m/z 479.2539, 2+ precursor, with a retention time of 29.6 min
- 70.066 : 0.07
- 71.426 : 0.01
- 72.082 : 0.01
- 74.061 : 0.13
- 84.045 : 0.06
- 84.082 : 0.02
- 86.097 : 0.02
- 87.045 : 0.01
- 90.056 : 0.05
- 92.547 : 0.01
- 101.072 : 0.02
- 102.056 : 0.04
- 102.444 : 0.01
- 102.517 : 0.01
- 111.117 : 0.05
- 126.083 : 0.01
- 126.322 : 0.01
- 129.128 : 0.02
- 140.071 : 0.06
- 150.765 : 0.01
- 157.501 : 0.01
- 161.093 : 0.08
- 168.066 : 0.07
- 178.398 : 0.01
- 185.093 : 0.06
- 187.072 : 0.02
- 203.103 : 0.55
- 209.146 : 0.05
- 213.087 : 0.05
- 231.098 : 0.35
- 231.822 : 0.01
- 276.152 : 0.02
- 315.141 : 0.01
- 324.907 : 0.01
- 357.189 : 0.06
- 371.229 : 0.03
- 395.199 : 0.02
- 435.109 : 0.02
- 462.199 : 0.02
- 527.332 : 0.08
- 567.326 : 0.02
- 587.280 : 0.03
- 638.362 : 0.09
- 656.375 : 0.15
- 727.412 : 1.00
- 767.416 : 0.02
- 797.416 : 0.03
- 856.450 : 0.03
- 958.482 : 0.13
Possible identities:
1. TEAERPLAA (near certain, 99%)
Formula: C40H68N12O15
Cleavages seen: 7 of 8
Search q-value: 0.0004
Taxon: Homo sapiens
Neutral mass: 956.493 Da
Annotation:
ion	m/z
imm(P)	70.066
a1	74.061
imm(E-18)	84.045
imm(L/I)	86.097
y1	90.056
imm(E)	102.056
y2	161.093
a2	203.103
b2-18	213.087
b2	231.098
internal AER	357.189
y4	371.229
y5	527.332
b5	587.280
y6-18	638.362
y6	656.375
y7	727.412
b7	797.416
y8	856.450

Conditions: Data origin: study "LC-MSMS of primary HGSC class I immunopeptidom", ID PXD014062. organism=Homo sapiens. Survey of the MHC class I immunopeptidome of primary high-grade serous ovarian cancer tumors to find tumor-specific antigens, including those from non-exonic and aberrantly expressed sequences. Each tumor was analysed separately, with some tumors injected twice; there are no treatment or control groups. Experimental condition: material: ovarian tumor tissue; clinical group: high-grade serous ovarian carcinoma; extract: MHC class I immunoprecipitated peptides (W6/32). Which protease was used? None; the peptides were measured undigested. Run on Q Exactive HF.